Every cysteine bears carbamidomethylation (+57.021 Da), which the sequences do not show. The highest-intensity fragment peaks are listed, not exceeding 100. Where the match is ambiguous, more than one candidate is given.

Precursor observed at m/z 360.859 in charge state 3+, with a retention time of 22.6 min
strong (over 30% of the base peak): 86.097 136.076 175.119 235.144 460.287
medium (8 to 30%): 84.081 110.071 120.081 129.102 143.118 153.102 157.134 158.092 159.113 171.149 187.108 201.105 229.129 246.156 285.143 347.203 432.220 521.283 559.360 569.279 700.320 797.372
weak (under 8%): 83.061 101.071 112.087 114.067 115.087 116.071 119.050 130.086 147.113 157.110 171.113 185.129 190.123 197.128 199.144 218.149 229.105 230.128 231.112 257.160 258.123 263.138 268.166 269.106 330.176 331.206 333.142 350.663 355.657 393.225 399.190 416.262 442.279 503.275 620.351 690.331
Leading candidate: IAVPMHGEAR
Conf.: 0.50
Alternative assignments: LAVPMHGEAR, probability 0.50
The sequence fits with Ile and with Leu.
Observed mass: 1079.555 Da
Assigned peaks (top candidate): 86.097 Imm-L/I, 110.071 Imm-H, 112.087 Imm-R-NH3, 143.118 int AV-CO, 157.110 y1-H2O, 157.134 a2, 158.092 y1-NH3, 171.113 int AV, 175.119 y1, 185.129 b2, 197.128 int VP, 229.129 y2-NH3, 246.156 y2, 268.166 int AVP, 269.106 int MH, 285.143 y5++, 350.663 y6++, 399.190 y7++, 432.220 y4, 569.279 y5, 700.320 y6, 797.372 y7

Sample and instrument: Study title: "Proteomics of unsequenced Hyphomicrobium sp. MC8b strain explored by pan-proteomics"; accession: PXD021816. The sample comes from Hyphomicrobium sp. MC8b. Conditions of this sample: strain: MC8b; material: cells; medium: mineral minimal medium; time: exponential phase; genome: PRJEB40967. For digestion, trypsin was used. The spectra were recorded on Q Exactive HF.